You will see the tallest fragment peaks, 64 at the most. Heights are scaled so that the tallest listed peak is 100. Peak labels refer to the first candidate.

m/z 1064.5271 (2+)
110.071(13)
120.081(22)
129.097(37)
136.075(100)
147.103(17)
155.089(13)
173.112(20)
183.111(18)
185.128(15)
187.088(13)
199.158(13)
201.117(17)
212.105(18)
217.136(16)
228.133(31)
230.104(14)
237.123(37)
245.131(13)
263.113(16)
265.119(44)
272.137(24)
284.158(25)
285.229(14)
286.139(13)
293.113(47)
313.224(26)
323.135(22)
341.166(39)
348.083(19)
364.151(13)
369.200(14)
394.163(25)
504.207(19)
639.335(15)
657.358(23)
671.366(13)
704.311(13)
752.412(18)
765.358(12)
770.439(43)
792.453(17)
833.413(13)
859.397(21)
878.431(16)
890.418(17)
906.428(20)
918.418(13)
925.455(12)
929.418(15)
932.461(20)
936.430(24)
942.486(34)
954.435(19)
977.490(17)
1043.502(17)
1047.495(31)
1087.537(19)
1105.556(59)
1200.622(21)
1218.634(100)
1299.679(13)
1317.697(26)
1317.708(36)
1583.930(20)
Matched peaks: 228.133: b3 +VAG, 657.358: b7, 770.439: b8 +I, 942.486: b10 +GD, 1105.556: b11 +Y, 1218.634: b12 +L, 1317.708: b13 +V, 639.335: b7-H2O, 925.455: b10-NH3, 1087.537: b11-H2O, 1200.622: b12-H2O, 1299.679: b13-H2O, 286.139: int(IGD), 364.151: int(YEA), 394.163: int(TYE), 136.075: immonium Y
First choice: VAGITTNIGDYLVEGATYEAA
Reliability: 0.85
Modifications: none
Chemical formula: C94H146N22O34
Bonds covered: 7 of 20
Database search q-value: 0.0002
Cleavage: one end was not made by the enzyme

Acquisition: Peptides were produced with trypsin as the protease.